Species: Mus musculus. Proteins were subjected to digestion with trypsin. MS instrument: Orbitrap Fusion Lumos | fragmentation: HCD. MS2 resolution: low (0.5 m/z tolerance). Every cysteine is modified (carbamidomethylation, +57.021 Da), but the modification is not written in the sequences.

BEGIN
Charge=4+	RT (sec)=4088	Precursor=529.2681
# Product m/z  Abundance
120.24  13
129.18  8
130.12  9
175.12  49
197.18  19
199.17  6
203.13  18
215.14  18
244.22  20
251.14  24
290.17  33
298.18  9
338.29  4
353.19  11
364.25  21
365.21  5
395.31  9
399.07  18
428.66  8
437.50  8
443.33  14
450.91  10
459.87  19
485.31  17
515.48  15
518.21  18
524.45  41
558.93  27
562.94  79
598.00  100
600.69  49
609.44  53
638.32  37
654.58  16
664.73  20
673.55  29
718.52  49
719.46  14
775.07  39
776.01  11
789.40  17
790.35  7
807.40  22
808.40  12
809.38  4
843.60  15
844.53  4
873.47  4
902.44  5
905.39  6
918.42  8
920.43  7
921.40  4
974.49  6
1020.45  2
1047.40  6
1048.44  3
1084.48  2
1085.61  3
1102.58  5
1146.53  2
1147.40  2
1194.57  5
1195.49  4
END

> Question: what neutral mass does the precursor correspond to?
(m/z − 1.00728) × 4 = 2113.043 Da.

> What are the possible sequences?
DSIIHIGAIFEENAAKDDR
Certainty: 99%
Alternatives: none

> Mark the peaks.
598.00 y10^2+, 562.94 y15^3+, 609.44 b17^3+, 175.12 y1, 718.52 y13^2+, 600.69 y16^3+, 524.45 y9^2+, 775.07 y14^2+, 638.32 y17^3+, 290.17 y2, 807.40 b8, 459.87 y8^2+, 203.13 b2 or y3^2+, 399.07 y10^3+, 215.14 b4^2+, 789.40 y7, 654.58 y11^2+ or b12-H2O^2+, 843.60 y15^2+, 515.48 y9-H2O^2+, 120.24 imm(F), 808.40 b8 M+1, 395.31 y7^2+ or b8-H2O^2+, 298.18 b3-H2O, 918.42 y8, 920.43 b9, 790.35 y7 M+1, 1047.40 y9, 1194.57 y10, 902.44 b9-H2O, 338.29 y6^2+, 1195.49 y10 M+1, 921.40 b9 M+1, 1048.44 y9 M+1

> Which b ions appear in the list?
b4, b8, b9 and b17.

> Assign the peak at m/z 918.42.
Ion y8 is the peak at m/z 918.42: the last 8 residues (ENAAKDDR), charge 1+.

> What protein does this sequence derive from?
Glutamate receptor ionotropic, delta-1 (Grid1, Q61627), residues 21 to 39.